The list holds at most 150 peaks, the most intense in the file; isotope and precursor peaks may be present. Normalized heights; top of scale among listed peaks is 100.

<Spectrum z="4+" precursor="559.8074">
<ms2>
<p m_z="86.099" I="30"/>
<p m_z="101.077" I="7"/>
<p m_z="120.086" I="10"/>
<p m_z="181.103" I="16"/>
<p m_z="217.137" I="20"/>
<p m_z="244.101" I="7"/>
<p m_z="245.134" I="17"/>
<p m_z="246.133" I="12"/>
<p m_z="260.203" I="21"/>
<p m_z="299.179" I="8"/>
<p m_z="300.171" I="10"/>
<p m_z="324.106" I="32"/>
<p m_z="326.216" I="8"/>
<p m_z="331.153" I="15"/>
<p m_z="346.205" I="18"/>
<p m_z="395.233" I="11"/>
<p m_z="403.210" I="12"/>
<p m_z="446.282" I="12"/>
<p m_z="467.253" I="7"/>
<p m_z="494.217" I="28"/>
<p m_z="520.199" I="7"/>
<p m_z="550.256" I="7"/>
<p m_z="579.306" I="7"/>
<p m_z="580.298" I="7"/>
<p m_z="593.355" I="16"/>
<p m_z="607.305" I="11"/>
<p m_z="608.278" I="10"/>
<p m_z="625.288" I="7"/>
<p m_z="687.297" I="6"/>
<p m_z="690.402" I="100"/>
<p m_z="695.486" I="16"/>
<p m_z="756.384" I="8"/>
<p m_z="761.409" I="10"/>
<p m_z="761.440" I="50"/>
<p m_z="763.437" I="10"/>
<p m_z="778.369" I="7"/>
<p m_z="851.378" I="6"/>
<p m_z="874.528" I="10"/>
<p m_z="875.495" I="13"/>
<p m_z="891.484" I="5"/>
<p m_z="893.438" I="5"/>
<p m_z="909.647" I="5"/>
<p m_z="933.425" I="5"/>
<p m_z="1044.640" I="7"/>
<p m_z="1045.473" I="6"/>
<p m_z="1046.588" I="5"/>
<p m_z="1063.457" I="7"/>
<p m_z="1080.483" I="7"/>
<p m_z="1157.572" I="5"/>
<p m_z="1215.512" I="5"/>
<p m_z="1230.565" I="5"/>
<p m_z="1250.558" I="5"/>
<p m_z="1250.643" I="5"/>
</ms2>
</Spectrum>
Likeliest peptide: YC(cam)IGLNETQLGIIAPFWLK
Estimated confidence: 90%
Molecular formula: C106H162N24O27S | Monoisotopic mass: 2235.1762 Da | Mass error: +10.9 ppm | Neutral mass: 2235.200 Da
What each peak is: imm L/I 86.099; y2 260.203; b2 324.106; y3 446.282; b4 494.217; a5 579.306; y4 593.355; b5 607.305; y5 690.402; y6 761.440; y7 874.528; b8-18 933.425; y9 1044.640

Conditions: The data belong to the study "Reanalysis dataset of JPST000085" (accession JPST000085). Biological source: Homo sapiens. Sample conditions: strain: 585A1 induced pluripotent stem cell line; material: cells. The enzyme used for digestion was trypsin. Which instrument? TripleTOF 5600.